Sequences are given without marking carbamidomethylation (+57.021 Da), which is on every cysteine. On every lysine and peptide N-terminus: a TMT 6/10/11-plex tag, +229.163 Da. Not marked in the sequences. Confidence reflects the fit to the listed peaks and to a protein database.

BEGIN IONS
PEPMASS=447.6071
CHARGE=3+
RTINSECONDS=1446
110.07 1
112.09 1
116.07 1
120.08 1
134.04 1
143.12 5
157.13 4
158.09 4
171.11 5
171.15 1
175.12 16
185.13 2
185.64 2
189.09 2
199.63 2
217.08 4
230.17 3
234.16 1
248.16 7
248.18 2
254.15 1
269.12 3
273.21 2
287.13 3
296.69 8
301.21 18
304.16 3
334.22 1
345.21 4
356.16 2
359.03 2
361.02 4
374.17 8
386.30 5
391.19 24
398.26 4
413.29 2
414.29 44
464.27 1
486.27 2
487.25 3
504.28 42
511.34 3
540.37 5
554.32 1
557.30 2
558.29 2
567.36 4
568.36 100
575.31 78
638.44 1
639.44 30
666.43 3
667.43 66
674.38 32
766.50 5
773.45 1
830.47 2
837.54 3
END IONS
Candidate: ALPGVVALSER, 99%
Molecular formula: C57[13C]4H106N15[15N]O17
Calculated monoisotopic mass: 1339.8026 Da
Share of listed intensity explained: 90%
Bond coverage: 10 of 10
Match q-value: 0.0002
Source protein: Phosphoglycerate kinase (CTHT_0037370, G0S7X8)
Location: 407-417
Organism: Chaetomium thermophilum
Residues whose order the peaks leave open: none
Assigned peaks: immonium R-NH3 = 112.09 | VA-CO internal = 143.12 | AL-CO internal = 157.13 | y1-NH3 = 158.09 | VA internal = 171.11 | y1 = 175.12 | AL internal = 185.13 | SE-CO internal = 189.09 | SE internal = 217.08 | whole tag = 230.17 | PGV internal = 254.15 | a1 = 273.21 | y2-NH3 = 287.13 | b1 = 301.21 | y2 = 304.16 | y3-NH3 = 374.17 | a2 = 386.30 | y3 = 391.19 | b2 = 414.29 | y9^2+ = 464.27 | y4-H2O = 486.27 | y4-NH3 = 487.25 | y4 = 504.28 | b3 = 511.34 | a4 = 540.37 | y5-H2O = 557.30 | y5-NH3 = 558.29 | b4 = 568.36 | y5 = 575.31 | a5 = 639.44 | b5 = 667.43 | y6 = 674.38 | b6 = 766.50 | y7 = 773.45 | y8 = 830.47 | b7 = 837.54

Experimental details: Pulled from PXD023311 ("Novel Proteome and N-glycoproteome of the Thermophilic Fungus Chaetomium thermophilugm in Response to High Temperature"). The sample was taken from Thermochaetoides thermophila. Recorded for this sample: strain: CGMCC 3.17990; material: mycelium; medium: CCM medium; time: 3 days growth; temperature: 30, 50 and 55 °C mixed in one TMT set; fraction: 14. Digest: trypsin. Run on Q Exactive Plus, fragmented with HCD.